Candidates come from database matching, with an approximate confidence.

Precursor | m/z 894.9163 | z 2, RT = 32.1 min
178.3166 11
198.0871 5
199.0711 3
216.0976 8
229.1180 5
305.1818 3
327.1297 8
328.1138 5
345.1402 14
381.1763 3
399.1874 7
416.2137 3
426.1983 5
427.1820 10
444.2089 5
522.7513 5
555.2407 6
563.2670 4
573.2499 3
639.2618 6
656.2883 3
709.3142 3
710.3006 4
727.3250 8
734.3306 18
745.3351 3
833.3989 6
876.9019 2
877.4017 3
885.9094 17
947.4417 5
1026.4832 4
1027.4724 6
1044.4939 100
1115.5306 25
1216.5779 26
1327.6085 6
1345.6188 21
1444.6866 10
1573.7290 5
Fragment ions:
305.1818 y3 +SAK
563.2670 y5 +EE
734.3306 y7 +GN
833.3989 y8 +V
947.4417 y9 +N
1044.4939 y10 +P
522.7513 y10 2+
1115.5306 y11 +A
1216.5779 y12 +T
1345.6188 y13 +E
1444.6866 y14 +V
1573.7290 y15 +E
216.0976 b2 +QS
345.1402 b3 +E
444.2089 b4 +V
573.2499 b5 +E
745.3351 b7 +TA
416.2137 y4-H2O
1026.4832 y10-H2O
1027.4724 y10-NH3
1327.6085 y13-H2O
198.0871 b2-H2O
199.0711 b2-NH3
327.1297 b3-H2O
328.1138 b3-NH3
426.1983 b4-H2O
427.1820 b4-NH3
555.2407 b5-H2O
656.2883 b6-H2O
727.3250 b7-H2O
885.9094 p-H2O 2+
229.1180 int EV
399.1874 int ETAP
Candidate peptides:
#1 QSEVETAPNVGNEESAK - 99%
Modifications: none; Elemental formula: C72H117N21O32; Precursor mass error: +0.4 ppm; Explained intensity: 92%; Cleavages seen: 11 of 16; Precursor neutral mass: 1787.818 Da; Order not shown by the fragments: Q1-S2, G11-N12, S15-K17

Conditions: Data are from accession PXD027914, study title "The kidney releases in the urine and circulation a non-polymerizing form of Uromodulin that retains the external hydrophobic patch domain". The sample: organism: Homo sapiens; method: Orbitrap Fusion Lumos, trypsin digest, EThcD. The protease used was trypsin. How were the ions fragmented? By HCD.